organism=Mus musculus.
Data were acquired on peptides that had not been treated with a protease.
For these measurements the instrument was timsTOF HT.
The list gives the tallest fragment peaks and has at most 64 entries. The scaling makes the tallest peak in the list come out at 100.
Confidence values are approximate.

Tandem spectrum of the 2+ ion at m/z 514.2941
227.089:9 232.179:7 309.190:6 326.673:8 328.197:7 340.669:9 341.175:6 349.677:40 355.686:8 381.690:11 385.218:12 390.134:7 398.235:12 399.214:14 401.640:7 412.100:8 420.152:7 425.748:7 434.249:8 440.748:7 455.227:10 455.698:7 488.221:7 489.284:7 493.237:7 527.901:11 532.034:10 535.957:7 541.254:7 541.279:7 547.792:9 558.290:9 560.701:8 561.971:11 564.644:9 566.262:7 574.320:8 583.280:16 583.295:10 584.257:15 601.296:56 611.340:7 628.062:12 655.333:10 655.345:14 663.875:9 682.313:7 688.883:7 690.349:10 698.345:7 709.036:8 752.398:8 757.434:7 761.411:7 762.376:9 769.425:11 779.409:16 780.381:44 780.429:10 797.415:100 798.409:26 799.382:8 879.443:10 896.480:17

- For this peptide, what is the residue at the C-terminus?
  Leucine or isoleucine, symbol L/I.

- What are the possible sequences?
  QKASGEPVVL - 95%

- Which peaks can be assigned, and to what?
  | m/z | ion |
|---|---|
| 797.415 | b8 |
| 601.296 | b6 |
| 780.381 | b8-NH3 |
| 349.677 | b7++ |
| 896.480 | b9 |
| 583.280 | b6-H2O |
| 779.409 | b8-H2O |
| 399.214 | b8++ |
| 769.425 | a8 |
| 455.227 | b5-NH3 |
| 340.669 | b7-H2O++ |
| 698.345 | b7 |
| 328.197 | b3 |

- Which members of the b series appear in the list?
  b3, b6, b7, b8 and b9.

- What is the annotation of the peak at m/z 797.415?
  The ion at m/z 797.415 is b8, corresponding to the first 8 residues (QKASGEPV), charge 1+.